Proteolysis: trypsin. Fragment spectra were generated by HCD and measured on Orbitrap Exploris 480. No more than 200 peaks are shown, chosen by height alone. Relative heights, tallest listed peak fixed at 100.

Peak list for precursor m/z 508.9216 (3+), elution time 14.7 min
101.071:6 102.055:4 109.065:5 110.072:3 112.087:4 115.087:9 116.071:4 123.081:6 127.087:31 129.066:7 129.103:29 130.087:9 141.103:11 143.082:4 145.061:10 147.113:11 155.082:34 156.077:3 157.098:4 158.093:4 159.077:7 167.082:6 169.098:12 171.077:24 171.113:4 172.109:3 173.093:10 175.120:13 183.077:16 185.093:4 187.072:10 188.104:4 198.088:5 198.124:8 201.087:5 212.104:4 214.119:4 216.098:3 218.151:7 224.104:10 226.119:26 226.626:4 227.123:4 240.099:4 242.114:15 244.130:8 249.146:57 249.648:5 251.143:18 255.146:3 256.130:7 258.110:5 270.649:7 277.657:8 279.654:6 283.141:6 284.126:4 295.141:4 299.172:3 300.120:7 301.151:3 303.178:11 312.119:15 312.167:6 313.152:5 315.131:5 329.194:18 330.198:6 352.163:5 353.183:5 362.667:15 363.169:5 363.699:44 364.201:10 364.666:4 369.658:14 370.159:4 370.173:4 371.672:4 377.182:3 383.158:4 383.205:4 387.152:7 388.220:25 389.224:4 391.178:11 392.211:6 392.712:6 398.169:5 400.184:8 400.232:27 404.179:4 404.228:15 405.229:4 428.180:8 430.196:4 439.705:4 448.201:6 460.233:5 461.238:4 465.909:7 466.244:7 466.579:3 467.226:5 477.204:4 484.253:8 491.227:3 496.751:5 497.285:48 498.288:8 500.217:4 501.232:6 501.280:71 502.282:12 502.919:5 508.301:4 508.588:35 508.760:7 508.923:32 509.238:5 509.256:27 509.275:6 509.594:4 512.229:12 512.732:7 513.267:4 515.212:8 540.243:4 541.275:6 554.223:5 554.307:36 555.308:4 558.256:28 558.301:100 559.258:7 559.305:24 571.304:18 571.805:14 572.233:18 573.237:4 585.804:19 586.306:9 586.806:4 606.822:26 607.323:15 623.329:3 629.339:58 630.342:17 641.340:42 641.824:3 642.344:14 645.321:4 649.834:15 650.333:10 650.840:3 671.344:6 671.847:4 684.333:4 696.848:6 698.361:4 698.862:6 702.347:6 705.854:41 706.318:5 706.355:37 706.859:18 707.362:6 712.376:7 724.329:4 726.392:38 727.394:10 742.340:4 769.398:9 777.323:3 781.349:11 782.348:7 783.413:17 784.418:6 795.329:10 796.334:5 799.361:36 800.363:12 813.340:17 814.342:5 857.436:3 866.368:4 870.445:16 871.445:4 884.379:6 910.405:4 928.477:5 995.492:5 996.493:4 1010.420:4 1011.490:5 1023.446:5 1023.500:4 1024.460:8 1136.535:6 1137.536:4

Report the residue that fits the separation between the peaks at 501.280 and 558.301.
The gap is 57.021, which matches glycine (G), residue mass 57.021.

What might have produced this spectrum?
DKGEAGPSGPAGPTGAR 0.99

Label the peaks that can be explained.
558.301 is y6; 501.280 is y5; 629.339 is y7; 363.699 is y8(2+); 726.392 is y8; 799.361 is b9; 155.082 is int. GP; 508.923 is prec(3+); 127.087 is int. GP-CO; 558.256 is b6; 509.256 is prec(3+) M+1; 226.119 is b2-H2O; 559.305 is y6 M+1; 251.143 is y5(2+); 783.413 is y9; 630.342 is y7 M+1; 183.077 is int. EA-H2O; 870.445 is y10; 404.228 is y4; 242.114 is b5-H2O(2+); 362.667 is b8-H2O(2+); 175.120 is y1; 502.282 is y5 M+1; 800.363 is b9 M+1; 169.098 is int. PA; 141.103 is int. PA-CO; 781.349 is b9-H2O; 391.178 is b9-H2O(2+); 303.178 is y3; 173.093 is int. EA-CO; 364.201 is y8(2+) M+1; 187.072 is int. GE; 727.394 is y8 M+1; 145.061 is int. SG; 244.130 is b2; 484.253 is y11(2+); 400.184 is b9(2+); 270.649 is y6-H2O(2+); 559.258 is b6 M+1; 782.348 is b9-H2O M+1; 129.066 is int. AG; 159.077 is int. TG; 256.130 is int. GPT; 501.232 is b5; 392.211 is y9(2+); 101.071 is int. AG-CO; 696.848 is y16-NH3(2+); 279.654 is y6(2+); 283.141 is b3-H2O; 167.082 is int. PS-H2O; 784.418 is y9 M+1; 392.712 is y9(2+) M+1; 541.275 is y6-NH3; 315.131 is int. GEAG; 201.087 is int. EA; 502.919 is prec-H2O(3+); 258.110 is int. GEA; 363.169 is b8-H2O(2+) M+1; 313.152 is int. AGPS; 467.226 is int. PSGPAG; 112.087 is Imm-R-NH3; 742.340 is b8; 227.123 is b2-H2O M+1; 509.594 is prec(3+) M+2; 157.098 is int. PS-CO; 185.093 is int. PS; 102.055 is Imm-E; 439.705 is b10-H2O(2+); 284.126 is b3-NH3; 371.672 is b8(2+); 158.093 is y1-NH3; 724.329 is b8-H2O; 540.243 is b6-H2O; 871.445 is y10 M+1; 383.205 is y9-H2O(2+); 240.099 is int. GEA-H2O; 430.196 is b4; 405.229 is y4 M+1; 301.151 is b3

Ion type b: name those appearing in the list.
b2, b3, b4, b5, b6, b8 and b9.

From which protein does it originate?
Collagen type I alpha 1 chain (COL1A1, A0A8C8Y4U8, Panthera leo), residues 777 to 793; it is shared, with other genes numbering 2.